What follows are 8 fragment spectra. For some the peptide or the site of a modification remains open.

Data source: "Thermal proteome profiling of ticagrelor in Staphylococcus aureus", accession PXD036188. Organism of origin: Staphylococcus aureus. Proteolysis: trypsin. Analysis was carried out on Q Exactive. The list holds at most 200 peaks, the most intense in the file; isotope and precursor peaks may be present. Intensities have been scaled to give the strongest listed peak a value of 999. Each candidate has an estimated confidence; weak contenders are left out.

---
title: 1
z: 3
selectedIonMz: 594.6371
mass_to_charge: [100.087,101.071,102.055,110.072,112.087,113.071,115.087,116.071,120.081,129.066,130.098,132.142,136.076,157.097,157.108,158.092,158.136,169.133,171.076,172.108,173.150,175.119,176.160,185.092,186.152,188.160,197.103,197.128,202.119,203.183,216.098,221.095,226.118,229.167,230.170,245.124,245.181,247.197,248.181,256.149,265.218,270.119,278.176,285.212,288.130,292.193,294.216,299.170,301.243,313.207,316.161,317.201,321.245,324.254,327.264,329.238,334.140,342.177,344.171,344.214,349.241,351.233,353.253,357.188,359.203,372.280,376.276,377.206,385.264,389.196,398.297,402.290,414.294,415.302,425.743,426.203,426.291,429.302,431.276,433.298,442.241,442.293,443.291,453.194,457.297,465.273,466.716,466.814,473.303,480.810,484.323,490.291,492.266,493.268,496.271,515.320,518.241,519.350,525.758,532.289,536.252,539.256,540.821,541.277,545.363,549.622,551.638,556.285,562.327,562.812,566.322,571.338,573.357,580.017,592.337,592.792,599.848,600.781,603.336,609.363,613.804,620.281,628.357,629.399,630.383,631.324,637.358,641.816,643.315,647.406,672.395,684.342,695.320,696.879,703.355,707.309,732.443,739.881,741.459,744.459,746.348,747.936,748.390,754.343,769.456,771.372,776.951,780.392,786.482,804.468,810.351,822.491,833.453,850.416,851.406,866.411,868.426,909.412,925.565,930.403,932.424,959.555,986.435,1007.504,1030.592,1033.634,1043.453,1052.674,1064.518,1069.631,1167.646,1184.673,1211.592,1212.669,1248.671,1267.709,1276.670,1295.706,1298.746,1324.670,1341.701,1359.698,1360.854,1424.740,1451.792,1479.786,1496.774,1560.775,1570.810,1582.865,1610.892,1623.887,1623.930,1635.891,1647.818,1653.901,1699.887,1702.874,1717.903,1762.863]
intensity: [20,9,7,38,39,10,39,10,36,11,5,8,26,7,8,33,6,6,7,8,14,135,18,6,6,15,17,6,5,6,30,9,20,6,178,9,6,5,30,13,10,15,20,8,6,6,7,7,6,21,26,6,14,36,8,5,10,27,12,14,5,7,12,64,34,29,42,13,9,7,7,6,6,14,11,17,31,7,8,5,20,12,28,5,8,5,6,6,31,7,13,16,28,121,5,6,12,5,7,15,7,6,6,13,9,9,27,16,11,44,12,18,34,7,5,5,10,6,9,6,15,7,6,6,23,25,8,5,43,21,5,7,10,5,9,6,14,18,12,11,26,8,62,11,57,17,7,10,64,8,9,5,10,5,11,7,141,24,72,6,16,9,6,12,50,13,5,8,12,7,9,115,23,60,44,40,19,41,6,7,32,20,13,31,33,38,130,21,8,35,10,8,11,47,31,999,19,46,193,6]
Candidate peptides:
1. (tmt)-M(ox)LFGRPQSNM(ox)PSR (uncertain)
Precursor neutral mass: 1780.889 Da
Matched peaks: y1 175.119, y3 359.203, y5 620.281, y6 707.309, y8 932.424, y8^2 466.716, y12^2 703.355, b1 377.206, b2 490.291, b3 637.358, b5^2 425.743, b9 1276.670, y1-H2O 157.108, y1-NH3 158.092, y2-NH3 245.124, y3-NH3 342.177, y4-CH4SO 442.241, y5-CH4SO 556.285, y6-CH4SO 643.315, y7-CH4SO 771.372, y8-CH4SO 868.426, y9-NH3^2 536.252, y12-CH4SO 1341.701, b2-CH4SO 426.291, b3-CH4SO 573.357, b4-CH4SO 630.383, b5-CH4SO 786.482, b5-NH3 833.453, b9-CH4SO 1212.669, b10-CH4SO 1359.698, a3 609.363, a9 1248.671, imm. Q 101.071, imm. R-NH3 112.087, imm. F 120.081, intact tag 230.170

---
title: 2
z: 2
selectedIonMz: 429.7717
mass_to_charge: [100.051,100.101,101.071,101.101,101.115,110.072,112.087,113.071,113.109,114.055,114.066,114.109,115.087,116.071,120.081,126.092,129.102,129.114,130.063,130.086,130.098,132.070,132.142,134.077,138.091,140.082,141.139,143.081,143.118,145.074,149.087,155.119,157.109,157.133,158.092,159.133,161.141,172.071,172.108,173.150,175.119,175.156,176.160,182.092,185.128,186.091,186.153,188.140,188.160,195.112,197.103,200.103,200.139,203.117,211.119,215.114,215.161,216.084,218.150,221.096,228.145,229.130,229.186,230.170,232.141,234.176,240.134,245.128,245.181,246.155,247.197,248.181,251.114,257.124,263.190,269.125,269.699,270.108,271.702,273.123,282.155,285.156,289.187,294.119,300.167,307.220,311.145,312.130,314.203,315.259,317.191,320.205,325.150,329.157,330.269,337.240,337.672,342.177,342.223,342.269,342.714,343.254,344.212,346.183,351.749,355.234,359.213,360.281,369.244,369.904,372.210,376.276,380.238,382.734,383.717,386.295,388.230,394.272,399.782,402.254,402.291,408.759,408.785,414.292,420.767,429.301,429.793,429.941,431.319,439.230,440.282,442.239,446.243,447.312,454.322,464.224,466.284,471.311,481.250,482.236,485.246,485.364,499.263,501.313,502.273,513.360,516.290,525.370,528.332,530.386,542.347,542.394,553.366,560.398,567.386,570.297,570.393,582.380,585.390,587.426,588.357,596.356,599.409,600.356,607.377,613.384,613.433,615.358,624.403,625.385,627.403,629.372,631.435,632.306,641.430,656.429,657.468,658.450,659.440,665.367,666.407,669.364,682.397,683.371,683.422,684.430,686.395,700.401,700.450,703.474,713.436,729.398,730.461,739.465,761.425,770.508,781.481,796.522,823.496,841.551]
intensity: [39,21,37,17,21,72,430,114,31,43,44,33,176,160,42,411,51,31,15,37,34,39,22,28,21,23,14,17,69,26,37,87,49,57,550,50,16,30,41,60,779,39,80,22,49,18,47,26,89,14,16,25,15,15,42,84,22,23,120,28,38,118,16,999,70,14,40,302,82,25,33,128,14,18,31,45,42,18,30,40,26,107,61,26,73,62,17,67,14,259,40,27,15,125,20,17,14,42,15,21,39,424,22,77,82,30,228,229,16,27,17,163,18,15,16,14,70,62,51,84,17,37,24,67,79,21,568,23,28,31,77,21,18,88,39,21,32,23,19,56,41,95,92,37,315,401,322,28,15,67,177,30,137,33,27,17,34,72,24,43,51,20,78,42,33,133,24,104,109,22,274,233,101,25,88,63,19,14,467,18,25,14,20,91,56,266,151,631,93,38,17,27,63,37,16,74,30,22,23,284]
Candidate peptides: no reliable match
Precursor neutral mass: 857.529 Da

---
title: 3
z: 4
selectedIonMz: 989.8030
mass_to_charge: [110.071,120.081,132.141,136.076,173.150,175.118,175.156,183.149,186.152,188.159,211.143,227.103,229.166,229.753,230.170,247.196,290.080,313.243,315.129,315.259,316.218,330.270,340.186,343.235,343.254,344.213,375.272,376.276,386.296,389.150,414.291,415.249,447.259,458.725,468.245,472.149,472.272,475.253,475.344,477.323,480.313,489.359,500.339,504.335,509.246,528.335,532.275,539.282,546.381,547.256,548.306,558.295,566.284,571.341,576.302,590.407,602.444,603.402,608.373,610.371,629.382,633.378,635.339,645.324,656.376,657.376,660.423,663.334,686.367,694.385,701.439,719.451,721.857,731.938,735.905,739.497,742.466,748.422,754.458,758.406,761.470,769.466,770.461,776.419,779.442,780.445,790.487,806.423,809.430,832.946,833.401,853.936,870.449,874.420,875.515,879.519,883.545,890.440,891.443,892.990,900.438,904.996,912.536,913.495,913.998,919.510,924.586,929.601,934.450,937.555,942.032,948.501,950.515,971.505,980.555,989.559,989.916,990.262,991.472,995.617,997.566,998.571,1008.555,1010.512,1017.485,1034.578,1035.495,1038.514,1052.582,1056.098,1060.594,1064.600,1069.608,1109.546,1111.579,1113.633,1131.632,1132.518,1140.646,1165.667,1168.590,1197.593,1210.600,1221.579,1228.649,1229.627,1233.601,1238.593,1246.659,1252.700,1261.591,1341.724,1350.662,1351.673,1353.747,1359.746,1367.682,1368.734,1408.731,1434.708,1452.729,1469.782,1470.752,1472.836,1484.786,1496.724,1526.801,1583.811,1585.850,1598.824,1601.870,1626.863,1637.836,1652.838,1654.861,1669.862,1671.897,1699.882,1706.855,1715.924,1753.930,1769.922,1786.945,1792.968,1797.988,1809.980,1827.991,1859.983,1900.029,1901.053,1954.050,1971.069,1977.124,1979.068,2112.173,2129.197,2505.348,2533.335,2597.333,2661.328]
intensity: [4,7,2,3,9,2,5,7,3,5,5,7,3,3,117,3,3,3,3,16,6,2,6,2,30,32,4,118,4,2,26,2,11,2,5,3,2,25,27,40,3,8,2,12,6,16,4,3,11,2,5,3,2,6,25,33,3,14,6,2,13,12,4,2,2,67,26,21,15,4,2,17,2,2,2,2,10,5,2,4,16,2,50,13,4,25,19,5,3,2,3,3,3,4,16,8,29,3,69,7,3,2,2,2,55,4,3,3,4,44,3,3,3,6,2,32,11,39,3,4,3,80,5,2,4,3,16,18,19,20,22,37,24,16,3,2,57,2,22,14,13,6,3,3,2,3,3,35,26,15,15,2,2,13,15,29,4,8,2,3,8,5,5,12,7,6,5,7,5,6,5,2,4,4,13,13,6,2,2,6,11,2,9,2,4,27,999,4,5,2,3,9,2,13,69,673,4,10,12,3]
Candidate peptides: unassigned
Precursor neutral mass: 3955.183 Da

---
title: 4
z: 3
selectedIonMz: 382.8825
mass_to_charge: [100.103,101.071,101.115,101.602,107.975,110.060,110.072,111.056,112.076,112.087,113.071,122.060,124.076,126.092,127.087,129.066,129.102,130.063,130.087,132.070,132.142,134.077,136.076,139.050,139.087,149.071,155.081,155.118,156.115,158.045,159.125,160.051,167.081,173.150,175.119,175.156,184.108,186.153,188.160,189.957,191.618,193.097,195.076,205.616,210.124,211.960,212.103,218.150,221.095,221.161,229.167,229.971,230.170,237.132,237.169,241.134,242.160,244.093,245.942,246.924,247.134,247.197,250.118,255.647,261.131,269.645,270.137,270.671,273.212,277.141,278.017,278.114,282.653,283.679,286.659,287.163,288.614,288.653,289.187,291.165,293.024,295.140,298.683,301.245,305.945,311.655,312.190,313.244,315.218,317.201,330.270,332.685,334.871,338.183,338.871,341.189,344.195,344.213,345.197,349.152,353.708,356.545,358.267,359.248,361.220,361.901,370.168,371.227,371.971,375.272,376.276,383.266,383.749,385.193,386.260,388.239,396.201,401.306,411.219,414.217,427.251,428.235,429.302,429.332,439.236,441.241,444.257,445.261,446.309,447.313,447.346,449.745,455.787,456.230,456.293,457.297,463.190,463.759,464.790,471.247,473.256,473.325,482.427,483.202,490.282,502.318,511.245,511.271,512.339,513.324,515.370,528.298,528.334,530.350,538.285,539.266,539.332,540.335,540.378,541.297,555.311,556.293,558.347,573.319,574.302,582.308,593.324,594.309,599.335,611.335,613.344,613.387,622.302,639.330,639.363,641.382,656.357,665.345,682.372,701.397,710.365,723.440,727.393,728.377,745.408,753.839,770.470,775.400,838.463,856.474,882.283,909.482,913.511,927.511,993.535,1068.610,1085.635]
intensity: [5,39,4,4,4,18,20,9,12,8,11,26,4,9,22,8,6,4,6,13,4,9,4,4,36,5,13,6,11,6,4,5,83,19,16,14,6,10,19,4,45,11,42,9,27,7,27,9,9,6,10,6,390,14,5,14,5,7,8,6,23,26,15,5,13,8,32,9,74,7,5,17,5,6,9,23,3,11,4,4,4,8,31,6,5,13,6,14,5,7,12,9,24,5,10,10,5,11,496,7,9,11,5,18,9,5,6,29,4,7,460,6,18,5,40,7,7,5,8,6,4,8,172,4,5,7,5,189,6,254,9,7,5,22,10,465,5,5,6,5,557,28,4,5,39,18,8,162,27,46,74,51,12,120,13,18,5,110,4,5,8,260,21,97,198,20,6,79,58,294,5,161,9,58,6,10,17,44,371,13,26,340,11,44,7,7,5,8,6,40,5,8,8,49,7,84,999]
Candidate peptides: no peptide assigned
Precursor neutral mass: 1145.626 Da

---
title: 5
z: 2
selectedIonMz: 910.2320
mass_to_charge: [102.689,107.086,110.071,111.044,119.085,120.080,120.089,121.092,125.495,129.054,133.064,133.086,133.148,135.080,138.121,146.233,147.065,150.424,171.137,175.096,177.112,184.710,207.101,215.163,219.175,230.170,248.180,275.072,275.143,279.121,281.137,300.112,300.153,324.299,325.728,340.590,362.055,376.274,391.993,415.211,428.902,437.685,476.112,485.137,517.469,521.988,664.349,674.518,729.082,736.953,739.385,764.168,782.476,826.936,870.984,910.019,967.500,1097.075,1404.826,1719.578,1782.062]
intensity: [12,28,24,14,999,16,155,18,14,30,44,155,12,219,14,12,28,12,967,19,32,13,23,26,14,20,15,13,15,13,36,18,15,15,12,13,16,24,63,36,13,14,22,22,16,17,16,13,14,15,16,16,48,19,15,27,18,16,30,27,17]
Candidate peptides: not identified
Precursor neutral mass: 1818.449 Da

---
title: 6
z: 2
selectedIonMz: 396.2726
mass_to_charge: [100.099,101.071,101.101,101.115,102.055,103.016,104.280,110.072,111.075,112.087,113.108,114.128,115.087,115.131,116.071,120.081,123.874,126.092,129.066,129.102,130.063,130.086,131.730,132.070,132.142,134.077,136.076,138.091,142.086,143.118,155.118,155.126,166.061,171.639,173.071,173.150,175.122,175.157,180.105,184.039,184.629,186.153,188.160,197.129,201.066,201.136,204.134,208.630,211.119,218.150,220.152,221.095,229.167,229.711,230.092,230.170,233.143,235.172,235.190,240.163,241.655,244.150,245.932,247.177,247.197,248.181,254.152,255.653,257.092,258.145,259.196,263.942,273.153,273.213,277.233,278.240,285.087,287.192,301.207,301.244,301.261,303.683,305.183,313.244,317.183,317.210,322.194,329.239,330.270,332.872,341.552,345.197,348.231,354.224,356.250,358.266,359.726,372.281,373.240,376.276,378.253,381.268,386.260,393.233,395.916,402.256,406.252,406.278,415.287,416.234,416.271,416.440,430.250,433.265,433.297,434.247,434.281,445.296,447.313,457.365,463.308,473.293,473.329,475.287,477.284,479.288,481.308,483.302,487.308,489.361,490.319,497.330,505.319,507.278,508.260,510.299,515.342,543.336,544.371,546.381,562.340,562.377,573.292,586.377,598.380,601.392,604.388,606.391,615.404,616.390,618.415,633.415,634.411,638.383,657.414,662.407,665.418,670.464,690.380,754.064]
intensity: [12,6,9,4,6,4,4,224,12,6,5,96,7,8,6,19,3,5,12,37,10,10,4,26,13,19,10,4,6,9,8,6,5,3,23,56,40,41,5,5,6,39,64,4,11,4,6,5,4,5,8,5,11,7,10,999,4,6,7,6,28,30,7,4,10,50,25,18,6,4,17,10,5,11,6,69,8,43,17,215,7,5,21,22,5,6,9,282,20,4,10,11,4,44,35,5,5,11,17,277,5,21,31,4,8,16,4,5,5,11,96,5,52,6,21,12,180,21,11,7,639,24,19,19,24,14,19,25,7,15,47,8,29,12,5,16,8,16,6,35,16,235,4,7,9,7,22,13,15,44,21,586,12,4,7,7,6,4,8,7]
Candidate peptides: no reliable match
Precursor neutral mass: 790.531 Da

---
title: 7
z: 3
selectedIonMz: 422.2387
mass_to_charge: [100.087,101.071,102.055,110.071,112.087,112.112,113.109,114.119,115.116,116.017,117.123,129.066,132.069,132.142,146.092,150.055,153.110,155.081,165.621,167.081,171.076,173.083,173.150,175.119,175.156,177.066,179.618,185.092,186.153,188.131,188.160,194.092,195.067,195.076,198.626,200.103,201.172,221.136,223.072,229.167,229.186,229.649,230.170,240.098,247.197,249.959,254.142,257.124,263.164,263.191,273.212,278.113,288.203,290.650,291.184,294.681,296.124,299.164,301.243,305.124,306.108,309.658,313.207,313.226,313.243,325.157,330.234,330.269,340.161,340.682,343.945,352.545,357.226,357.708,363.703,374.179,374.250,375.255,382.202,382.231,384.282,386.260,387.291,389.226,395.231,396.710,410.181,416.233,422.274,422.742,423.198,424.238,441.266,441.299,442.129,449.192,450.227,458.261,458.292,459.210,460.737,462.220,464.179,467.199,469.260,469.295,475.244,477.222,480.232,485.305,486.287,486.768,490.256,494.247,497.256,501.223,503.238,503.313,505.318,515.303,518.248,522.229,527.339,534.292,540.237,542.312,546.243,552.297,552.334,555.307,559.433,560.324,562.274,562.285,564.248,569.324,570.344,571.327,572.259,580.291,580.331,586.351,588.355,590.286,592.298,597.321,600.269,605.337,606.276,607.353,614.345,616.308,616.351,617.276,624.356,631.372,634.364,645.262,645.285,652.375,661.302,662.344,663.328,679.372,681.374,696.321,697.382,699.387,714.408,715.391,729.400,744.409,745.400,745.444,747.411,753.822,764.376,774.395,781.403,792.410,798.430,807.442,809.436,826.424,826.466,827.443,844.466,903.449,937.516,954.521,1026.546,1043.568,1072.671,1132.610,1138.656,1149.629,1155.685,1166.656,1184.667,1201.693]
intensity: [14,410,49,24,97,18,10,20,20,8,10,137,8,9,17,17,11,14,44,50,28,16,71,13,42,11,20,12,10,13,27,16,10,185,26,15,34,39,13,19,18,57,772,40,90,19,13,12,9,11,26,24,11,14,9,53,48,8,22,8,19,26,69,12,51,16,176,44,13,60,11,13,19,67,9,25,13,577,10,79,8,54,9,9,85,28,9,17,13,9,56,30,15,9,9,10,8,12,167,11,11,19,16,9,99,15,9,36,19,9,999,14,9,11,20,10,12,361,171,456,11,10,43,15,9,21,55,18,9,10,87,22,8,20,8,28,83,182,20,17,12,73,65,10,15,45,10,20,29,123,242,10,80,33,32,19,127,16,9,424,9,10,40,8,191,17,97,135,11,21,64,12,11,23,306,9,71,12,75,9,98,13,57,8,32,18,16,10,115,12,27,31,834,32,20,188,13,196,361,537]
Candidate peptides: not identified
Precursor neutral mass: 1263.694 Da

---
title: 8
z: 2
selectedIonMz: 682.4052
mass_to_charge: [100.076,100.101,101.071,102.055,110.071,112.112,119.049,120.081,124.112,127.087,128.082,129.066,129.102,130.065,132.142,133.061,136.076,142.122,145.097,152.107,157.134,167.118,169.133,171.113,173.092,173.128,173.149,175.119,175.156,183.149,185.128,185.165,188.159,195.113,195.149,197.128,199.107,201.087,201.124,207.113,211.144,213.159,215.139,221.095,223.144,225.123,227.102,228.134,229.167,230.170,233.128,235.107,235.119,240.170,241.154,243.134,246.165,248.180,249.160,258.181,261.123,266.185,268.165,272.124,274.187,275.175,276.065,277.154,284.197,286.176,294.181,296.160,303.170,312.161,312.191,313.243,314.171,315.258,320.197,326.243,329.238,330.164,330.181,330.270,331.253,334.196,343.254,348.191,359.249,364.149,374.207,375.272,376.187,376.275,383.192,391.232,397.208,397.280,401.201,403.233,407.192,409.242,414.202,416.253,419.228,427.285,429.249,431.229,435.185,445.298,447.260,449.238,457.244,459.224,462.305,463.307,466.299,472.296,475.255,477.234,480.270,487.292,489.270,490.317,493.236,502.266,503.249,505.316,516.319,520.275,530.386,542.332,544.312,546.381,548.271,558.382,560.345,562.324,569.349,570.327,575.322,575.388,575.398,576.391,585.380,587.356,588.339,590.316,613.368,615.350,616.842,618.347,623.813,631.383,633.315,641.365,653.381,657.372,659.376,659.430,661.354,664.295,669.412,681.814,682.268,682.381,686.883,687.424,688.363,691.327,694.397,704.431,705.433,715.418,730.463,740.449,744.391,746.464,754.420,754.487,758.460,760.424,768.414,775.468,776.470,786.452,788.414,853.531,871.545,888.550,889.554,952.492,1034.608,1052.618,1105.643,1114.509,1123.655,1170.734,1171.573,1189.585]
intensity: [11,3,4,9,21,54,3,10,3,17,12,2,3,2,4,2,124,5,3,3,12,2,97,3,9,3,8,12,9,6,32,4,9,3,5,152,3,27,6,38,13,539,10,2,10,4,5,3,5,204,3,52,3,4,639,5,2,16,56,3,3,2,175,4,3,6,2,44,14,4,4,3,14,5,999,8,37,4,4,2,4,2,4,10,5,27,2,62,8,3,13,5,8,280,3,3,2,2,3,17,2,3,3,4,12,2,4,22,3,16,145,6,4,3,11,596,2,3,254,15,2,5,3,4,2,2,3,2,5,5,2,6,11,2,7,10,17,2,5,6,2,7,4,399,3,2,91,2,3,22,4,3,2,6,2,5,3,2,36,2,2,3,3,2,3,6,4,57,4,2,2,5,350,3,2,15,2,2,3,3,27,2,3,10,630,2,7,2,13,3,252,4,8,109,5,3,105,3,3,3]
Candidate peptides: no confident match
Precursor neutral mass: 1362.796 Da